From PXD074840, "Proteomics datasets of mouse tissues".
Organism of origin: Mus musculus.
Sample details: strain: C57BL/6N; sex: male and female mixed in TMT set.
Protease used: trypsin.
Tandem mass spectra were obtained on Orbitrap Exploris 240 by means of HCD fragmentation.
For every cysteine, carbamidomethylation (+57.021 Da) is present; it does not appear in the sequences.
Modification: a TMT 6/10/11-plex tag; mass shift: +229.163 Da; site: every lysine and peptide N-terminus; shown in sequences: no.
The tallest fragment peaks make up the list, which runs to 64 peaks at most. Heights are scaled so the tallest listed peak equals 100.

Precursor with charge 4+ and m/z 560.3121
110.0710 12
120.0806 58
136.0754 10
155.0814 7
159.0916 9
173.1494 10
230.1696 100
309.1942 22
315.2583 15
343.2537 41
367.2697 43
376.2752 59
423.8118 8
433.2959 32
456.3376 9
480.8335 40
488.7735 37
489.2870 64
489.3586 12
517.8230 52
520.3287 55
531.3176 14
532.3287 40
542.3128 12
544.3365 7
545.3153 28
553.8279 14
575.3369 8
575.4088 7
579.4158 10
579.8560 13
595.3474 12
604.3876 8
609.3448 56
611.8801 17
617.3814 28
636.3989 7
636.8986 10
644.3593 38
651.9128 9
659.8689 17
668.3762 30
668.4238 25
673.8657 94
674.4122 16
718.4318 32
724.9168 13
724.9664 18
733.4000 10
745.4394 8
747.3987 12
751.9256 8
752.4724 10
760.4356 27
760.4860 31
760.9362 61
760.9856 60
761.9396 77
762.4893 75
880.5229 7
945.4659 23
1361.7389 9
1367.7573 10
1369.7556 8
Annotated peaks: 120.0806 [immonium F]; 230.1696 [intact tag]; 309.1942 [y4++]; 376.2752 [y1]; 433.2959 [y2]; 488.7735 [b6++]; 520.3287 [y3]; 545.3153 [b7++]; 609.3448 [b8++]; 617.3814 [y4]; 673.8657 [b9++]; 745.4394 [y6]; 747.3987 [b10++]
Candidates:
  RELFSNLQEFAGPSGK (prob. 99%)
Mods: only the fixed ones; Molecular formula: C95[13C]8H162N24[15N]2O29; Monoisotopic mass: 2237.2210 Da; Precursor error: -0.8 ppm; Explained intensity: 34%; Measured neutral mass: 2237.219 Da